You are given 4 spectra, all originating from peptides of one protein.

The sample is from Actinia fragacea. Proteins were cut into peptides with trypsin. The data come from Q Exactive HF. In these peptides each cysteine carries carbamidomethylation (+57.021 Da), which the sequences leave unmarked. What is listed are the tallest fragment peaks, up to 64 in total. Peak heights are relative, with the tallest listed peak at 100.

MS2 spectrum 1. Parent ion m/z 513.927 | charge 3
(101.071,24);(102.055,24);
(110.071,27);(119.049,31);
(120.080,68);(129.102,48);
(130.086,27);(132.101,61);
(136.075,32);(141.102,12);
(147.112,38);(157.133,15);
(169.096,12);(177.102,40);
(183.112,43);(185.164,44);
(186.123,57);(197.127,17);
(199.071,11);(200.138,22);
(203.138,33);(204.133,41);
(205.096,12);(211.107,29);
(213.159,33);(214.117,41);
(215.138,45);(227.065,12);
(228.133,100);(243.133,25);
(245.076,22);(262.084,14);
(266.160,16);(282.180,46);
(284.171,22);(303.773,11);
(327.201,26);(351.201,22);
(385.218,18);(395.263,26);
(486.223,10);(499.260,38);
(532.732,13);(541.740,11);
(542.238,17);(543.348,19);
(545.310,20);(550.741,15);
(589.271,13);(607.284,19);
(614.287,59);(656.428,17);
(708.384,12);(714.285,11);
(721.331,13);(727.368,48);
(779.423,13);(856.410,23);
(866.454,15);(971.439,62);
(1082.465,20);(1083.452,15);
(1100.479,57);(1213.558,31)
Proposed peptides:
- LNVLEDELDNTHK (prob. 0.99)
Peak annotations:
102.06,immonium E
110.07,immonium H
129.10,y1-H2O
130.09,y1-NH3
147.11,y1
185.16,internal VL-CO
186.12,internal NV-CO
200.14,a2
211.11,b2-NH3
213.16,internal VL
214.12,internal NV
215.14,internal LE-CO
227.07,internal ED-H2O
228.13,b2
243.13,internal LE
245.08,internal ED
266.16,y2-H2O
284.17,y2
327.20,b3
385.22,y3
486.22,y8++
499.26,y4
541.74,y9-H2O++
550.74,y9++
607.28,y10++
614.29,y5
727.37,y6
856.41,y7
971.44,y8
1082.47,y9-H2O
1083.45,y9-NH3
1100.48,y9
1213.56,y10

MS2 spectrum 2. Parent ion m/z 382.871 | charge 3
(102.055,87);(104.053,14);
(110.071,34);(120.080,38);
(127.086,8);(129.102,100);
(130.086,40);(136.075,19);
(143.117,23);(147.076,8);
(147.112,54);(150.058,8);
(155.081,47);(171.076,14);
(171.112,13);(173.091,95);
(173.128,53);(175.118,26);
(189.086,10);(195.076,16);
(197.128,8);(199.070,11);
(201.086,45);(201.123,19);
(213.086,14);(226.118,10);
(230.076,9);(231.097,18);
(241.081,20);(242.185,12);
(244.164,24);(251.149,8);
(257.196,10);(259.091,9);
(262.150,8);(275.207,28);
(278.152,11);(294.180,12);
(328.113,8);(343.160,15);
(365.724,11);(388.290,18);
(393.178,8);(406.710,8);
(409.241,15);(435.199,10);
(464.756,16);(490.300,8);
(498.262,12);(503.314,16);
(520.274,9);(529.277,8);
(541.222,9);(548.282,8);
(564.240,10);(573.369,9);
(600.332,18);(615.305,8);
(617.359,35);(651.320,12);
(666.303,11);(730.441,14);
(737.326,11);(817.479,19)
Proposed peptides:
- AEESLNDLKK (prob. 0.99)
Peak annotations:
102.06,immonium E
129.10,y1-H2O
130.09,y1-NH3
147.11,y1
173.09,a2
201.09,b2
257.20,y2-H2O
275.21,y2
343.16,internal LND
365.72,y6++
388.29,y3
409.24,y7++
464.76,y8-H2O++
503.31,y4
529.28,y9-H2O++
600.33,y5-NH3
617.36,y5
730.44,y6
817.48,y7

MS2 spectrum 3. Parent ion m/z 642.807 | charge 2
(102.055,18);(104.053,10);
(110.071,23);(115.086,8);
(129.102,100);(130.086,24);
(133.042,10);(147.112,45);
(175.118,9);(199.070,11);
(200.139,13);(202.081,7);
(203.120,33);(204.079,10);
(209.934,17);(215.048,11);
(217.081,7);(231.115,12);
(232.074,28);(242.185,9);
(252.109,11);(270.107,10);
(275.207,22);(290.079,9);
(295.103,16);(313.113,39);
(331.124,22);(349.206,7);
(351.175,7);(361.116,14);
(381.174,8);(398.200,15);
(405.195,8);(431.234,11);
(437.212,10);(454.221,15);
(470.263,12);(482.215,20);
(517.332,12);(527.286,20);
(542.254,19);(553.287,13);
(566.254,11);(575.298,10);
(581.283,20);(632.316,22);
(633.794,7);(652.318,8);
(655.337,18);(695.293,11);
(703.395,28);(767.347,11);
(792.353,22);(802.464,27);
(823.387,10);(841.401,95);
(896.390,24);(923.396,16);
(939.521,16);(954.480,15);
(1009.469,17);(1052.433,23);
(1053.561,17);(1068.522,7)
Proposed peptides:
- ESNIGELHEEK (prob. 0.99)
Peak annotations:
102.06,a1
110.07,immonium H
129.10,y1-H2O
130.09,y1-NH3
147.11,y1
199.07,b2-H2O
217.08,b2
313.11,b3-H2O
331.12,b3
405.20,y3
437.21,internal GELH
542.25,y4
633.79,prec-H2O++
655.34,y5
767.35,y6-NH3
823.39,y7-H2O
841.40,y7
954.48,y8
1068.52,y9
Probably co-isolated: ACEMCGPETTK (2+, m/z 642.26): b2 232.07, y3 349.21, b3 361.12, y5 575.30, y7 792.35, y8 923.40, y9 1052.43

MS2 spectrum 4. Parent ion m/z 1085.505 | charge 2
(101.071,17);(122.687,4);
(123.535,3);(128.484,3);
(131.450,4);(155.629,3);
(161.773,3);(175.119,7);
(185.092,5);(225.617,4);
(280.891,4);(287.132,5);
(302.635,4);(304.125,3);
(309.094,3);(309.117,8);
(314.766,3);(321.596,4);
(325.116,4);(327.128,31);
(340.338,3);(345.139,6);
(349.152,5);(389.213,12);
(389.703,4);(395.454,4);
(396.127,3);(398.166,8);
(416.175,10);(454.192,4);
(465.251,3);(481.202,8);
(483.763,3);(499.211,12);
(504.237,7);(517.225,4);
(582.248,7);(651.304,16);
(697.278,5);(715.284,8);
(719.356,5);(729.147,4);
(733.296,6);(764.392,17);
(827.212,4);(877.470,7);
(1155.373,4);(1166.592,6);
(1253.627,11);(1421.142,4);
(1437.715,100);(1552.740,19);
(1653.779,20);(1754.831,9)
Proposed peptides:
- ESQATTDPSSSTTLIFDVDR (prob. 0.90)
Peak annotations:
101.07,immonium Q
175.12,y1
185.09,internal PS
287.13,internal SQA
327.13,b3-H2O
345.14,b3
389.21,y3
398.17,b4-H2O
416.18,b4
499.21,b5-H2O
504.24,y4
517.23,b5
651.30,y5
715.28,b7-H2O
719.36,y13++
733.30,b7
764.39,y6
877.47,y7
1166.59,y10
1253.63,y11
1437.72,y13
1552.74,y14
1653.78,y15
1754.83,y16

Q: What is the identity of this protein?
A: Major antigen-like (LOC116302483, A0A6P8IMP2, Actinia tenebrosa).